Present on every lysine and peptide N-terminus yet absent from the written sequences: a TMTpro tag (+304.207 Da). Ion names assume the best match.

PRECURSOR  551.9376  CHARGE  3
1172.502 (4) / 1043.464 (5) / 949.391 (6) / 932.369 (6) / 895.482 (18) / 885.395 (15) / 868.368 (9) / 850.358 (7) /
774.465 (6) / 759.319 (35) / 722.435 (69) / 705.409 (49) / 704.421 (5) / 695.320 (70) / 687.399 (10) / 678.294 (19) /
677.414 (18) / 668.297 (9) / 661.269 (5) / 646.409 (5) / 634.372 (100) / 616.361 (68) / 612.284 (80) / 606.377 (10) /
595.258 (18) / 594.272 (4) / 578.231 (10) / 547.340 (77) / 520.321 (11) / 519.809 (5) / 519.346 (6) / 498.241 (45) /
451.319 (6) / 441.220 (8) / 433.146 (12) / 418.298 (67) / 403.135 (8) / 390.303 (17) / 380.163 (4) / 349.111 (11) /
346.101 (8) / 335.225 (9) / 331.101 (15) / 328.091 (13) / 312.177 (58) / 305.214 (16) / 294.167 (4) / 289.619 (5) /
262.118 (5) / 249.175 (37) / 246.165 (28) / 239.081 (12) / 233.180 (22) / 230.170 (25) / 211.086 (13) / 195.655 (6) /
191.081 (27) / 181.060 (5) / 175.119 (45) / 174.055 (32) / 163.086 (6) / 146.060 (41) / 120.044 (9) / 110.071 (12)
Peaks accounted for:
175.119  y_1 +R
312.177  y_2 +H
441.220  y_3 +E
498.241  y_4 +G
612.284  y_5 +N
759.319  y_6 +M(ox)
380.163  y_6^2
949.391  y_7 +W(kyn)
418.298  b_1 +I
547.340  b_2 +E
634.372  b_3 +S
705.409  b_4 +A
895.482  b_5 +W(kyn)
294.167  y_2-18
594.272  y_5-18
595.258  y_5-17
695.320  y_6-64
885.395  y_7-64
932.369  y_7-17
1043.464  y_9-64
1172.502  y_10-64
616.361  b_3-18
687.399  b_4-18
390.303  a_1
519.346  a_2
606.377  a_3
677.414  a_4
262.118  AW(kyn) internal
110.071  immonium H
305.214  tag ion
Proposed sequence: IESAW(kyn)M(ox)NGEHR, highly likely
Modified residues: oxidation to kynurenine on W5 and oxidation on M6
Formula: C63[13C]7H109N19[15N]2O23S
Calculated monoisotopic mass: 1652.7901 Da
Precursor error: +0.5 ppm
Explained intensity: 63%
Cleavages seen: 10 of 10
Protein match: Low-density lipoprotein receptor-related protein 2 (Lrp2, A2ARV4)
Protein positions: 4212-4222
Precursor neutral mass: 1652.791 Da
Order taken from the database: none

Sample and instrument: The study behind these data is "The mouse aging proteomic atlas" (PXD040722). Sample: Mus musculus. Conditions of this sample: strain: C57BL/6J; genotype: wild type; mixed in run: ages 6, 15, 24 and 30 months. Digestion protease: trypsin. The measurements were made on Orbitrap Fusion Lumos.